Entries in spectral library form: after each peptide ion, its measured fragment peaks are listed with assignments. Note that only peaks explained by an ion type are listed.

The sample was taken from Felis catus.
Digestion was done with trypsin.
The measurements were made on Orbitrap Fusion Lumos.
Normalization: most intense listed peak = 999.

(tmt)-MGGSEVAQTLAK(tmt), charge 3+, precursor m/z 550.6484
* 691.326   999 <b5>
* 447.312   907 <y2>
* 790.394   583 <b6>
* 376.275   566 <y1>
* 861.431   425 <b7>
* 560.395   392 <y3>
* 661.443   280 <y4>
* 230.169   232 <intact tag>
* 762.401   112 <a6>
* 663.332   104 <a5>
* 562.284   101 <b4>
* 989.489   91 <b8>
* 200.102   80 <AQ internal>
* 101.070   74 <Q immonium>
* 772.476   71 <y5-17>
* 1072.523   70 <b9-18>
* 544.274   60 <b4-18>
* 789.501   57 <y5>
* 475.253   47 <b3>
* 386.251   42 <y5-18(2+)>
* 171.112   40 <VA internal>
* 102.054   40 <E immonium>
* 771.492   40 <y5-18>
* 833.438   31 <a7>
* 1090.537   30 <b9>
Reliability: 99%

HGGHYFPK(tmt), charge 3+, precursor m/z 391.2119
* 136.075   999 <Y immonium>
* 473.326   792 <y2>
* 230.169   789 <intact tag>
* 376.274   599 <y1>
* 389.166   538 <b4>
* 110.071   518 <H immonium>
* 120.080   429 <F immonium>
* 361.172   350 <a4>
* 195.087   217 <b2>
* 252.108   198 <b3>
* 237.167   152 <y2(2+)>
* 524.235   121 <a5>
* 234.098   98 <b3-18>
* 552.229   93 <b5>
* 167.092   68 <a2>
* 224.113   66 <a3>
* 276.619   44 <b5(2+)>
* 455.315   30 <y2-18>
* 415.171   27 <GGHY internal>
Reliability: 99%

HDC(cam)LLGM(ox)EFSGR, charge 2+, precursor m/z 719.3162
* 110.071   999 <H immonium>
* 1121.537   781 <y10-64>
* 735.341   553 <y7-64>
* 253.093   542 <b2>
* 1236.563   511 <y11-64>
* 848.425   295 <y8-64>
* 961.508   261 <y9-64>
* 687.315   196 <precursor-64(2+)>
* 413.123   182 <b3>
* 526.207   173 <b4>
* 175.119   145 <y1>
* 498.213   119 <a4>
* 799.338   119 <y7>
* 466.240   108 <y4>
* 639.291   97 <b5>
* 1300.561   79 <y11>
* 595.285   71 <y5>
* 1025.511   70 <y9>
* 912.420   60 <y8>
* 319.172   57 <y3>
* 112.087   35 <R-17 immonium>
* 120.081   32 <F immonium>
Reliability: 99%

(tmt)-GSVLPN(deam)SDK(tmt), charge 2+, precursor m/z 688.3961
* 230.170   999 <intact tag>
* 376.275   893 <y1>
* 473.291   708 <b3>
* 578.334   524 <y3>
* 790.412   507 <y5>
* 586.373   426 <b4>
* 798.451   255 <b6>
* 445.297   247 <a3>
* 374.222   246 <b2>
* 693.360   223 <y4>
* 287.191   118 <b1>
Reliability: 99%

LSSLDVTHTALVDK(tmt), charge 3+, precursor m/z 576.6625
* 376.275   999 <y1>
* 230.169   419 <intact tag>
* 491.301   413 <y2>
* 590.369   321 <y3>
* 875.536   311 <y6>
* 703.453   258 <y4>
* 774.490   252 <y5>
* 173.128   228 <a2>
* 110.071   193 <H immonium>
* 764.431   155 <y12(2+)>
* 1012.594   155 <y7>
* 807.944   154 <y13(2+)>
* 201.122   142 <b2>
* 506.801   114 <y7(2+)>
* 664.372   106 <y10(2+)>
* 316.149   96 <SLD internal>
* 239.113   92 <TH internal>
* 1113.638   91 <y8>
* 755.424   90 <y12-18(2+)>
* 270.144   90 <b3-18>
* 548.319   81 <y8-18(2+)>
* 497.797   81 <y7-18(2+)>
* 798.939   76 <y13-18(2+)>
* 606.860   63 <y9(2+)>
* 183.112   62 <b2-18>
* 557.327   62 <y8(2+)>
* 857.531   47 <y6-18>
* 1138.599   47 <b11>
* 597.852   45 <y9-18(2+)>
* 1025.528   45 <b10>
* 403.181   44 <SSLD internal>
* 655.368   42 <y10-18(2+)>
Reliability: 99%